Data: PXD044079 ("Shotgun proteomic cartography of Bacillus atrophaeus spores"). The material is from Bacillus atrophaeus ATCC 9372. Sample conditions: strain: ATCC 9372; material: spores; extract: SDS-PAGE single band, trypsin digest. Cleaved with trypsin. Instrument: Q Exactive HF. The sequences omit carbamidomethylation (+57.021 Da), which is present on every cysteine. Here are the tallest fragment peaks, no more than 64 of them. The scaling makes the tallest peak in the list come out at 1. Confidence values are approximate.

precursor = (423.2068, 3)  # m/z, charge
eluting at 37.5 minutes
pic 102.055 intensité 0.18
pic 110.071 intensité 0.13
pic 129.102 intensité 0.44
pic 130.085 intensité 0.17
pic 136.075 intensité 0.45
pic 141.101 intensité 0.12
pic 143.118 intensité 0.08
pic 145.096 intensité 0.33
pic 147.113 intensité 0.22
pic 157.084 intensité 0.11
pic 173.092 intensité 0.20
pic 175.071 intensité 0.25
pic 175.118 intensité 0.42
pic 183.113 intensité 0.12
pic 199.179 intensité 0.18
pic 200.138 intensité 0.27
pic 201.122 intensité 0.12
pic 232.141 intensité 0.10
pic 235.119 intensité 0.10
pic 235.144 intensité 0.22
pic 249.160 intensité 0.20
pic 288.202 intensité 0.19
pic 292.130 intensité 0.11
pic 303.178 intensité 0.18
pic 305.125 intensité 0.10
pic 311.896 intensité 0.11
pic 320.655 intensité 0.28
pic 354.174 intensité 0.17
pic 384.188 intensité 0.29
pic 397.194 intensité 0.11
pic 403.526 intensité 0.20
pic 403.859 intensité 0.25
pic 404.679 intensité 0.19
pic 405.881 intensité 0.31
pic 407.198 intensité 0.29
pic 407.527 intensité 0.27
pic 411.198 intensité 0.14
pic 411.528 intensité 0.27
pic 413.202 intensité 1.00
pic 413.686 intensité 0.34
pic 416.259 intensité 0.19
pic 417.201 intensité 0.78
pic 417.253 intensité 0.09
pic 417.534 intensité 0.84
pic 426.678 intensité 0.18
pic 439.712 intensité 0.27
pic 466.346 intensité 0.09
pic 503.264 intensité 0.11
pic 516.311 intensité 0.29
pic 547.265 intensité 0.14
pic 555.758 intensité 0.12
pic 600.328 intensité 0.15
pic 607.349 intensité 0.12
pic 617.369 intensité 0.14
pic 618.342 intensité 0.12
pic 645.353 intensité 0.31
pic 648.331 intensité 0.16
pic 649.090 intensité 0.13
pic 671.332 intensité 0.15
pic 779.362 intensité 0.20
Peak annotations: y1 +R at 175.12, y2 +G at 232.14, y3 +A at 303.18, y4 +I at 416.26, y5++ +E[+37.9469] at 292.13, y7++ +AL at 384.19, b7++ at 426.68, y8-H2O++ at 439.71, p-H2O+++ at 417.20, p-NH3+++ at 417.53, imm(E) at 102.06
ID: SRQEALEIAGR + a calcium ion in place of two protons (+37.947 Da) (site open)
Estimated confidence: high
Source protein: Translation initiation factor IF-3 (infC, A0ABN3ZDV7); Location: 25-35